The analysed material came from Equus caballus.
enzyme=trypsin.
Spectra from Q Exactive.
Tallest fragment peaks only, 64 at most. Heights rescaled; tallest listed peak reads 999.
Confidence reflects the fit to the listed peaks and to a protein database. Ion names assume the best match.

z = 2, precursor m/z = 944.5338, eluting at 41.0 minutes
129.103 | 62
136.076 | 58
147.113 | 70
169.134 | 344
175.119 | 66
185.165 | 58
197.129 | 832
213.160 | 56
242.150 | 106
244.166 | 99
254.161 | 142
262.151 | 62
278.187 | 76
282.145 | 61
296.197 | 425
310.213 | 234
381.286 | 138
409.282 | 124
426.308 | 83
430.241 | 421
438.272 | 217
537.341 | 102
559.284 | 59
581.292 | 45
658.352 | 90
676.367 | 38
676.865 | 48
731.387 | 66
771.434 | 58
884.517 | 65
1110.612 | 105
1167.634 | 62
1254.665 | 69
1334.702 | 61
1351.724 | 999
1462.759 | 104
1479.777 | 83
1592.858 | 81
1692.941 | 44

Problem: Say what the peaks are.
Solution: 169.134: a2; 175.119: y1; 185.165: internal VI-CO; 197.129: b2; 213.160: internal VI; 242.150: internal IQ; 278.187: b3-H2O; 296.197: b3; 310.213: internal PVI; 381.286: a4; 409.282: b4; 430.241: y4; 438.272: internal PVIQ; 537.341: b5; 559.284: y5; 581.292: internal PSGPEL; 658.352: y6; 676.367: y13^2; 676.865: y13^2+i; 731.387: y14-H2O^2; 771.434: y7; 884.517: y8; 1110.612: y10; 1167.634: y11; 1254.665: y12; 1334.702: y13-NH3; 1351.724: y13; 1462.759: y14-NH3; 1479.777: y14; 1592.858: y15

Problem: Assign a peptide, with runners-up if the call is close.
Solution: VPVIQPSGPELIVEPGTR
Assignment confidence: firm, 99%

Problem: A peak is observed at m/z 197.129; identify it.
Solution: m/z 197.129 represents b2, namely the first 2 residues (VP), charge 1+.